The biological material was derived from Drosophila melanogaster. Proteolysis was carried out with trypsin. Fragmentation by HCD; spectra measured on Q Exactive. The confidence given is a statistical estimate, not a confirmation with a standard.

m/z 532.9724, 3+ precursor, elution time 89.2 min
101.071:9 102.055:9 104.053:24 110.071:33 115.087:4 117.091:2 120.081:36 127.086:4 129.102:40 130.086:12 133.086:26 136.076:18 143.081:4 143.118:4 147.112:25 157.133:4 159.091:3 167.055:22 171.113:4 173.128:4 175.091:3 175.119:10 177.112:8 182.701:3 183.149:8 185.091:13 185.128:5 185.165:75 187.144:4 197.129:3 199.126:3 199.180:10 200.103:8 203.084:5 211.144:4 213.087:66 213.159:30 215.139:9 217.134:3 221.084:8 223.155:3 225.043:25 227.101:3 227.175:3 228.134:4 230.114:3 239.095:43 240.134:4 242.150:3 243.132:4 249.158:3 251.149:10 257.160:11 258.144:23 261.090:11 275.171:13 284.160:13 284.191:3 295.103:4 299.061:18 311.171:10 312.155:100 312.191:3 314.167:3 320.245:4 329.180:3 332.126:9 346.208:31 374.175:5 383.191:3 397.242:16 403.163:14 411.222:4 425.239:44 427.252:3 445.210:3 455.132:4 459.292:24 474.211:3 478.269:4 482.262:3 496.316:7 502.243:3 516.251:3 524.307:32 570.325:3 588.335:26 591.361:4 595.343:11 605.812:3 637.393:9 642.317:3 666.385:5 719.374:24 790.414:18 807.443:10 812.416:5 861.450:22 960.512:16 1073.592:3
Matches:
#1 VLPDVIVAAMEIAQK [99%]
Theoretical neutral mass: 1595.8957 Da
Backbone bonds with an ion: 12 of 14
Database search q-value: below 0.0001
From protein: Nuclear pore protein (Nup93-2, Q9VFE7)
Location: 727-741
Organism: Drosophila melanogaster
Measured neutral mass: 1595.895 Da
Stretches of unproven order: V1-L2, P3-D4
Explained peaks:
y1	147.112
y2	275.171
y3	346.208
y4	459.292
y5	588.335
y6	719.374
y7	790.414
y8	861.450
y9	960.512
y10	1073.592
b2	213.159
b4	425.239
b5	524.307
b6	637.393
y1-H2O	129.102
y1-NH3	130.086
y2-H2O	257.160
y2-NH3	258.144
y3-NH3	329.180
y5-H2O	570.325
a2	185.165
a4	397.242
a5	496.316
int VAA	242.150
int PDV	312.155
int AME	332.126
int MEI	374.175
int AAME	403.163
int DVIV	427.252
int AMEI	445.210
int PDVIVA	595.343
imm(Q)	101.071
imm(E)	102.055
imm(M)	104.053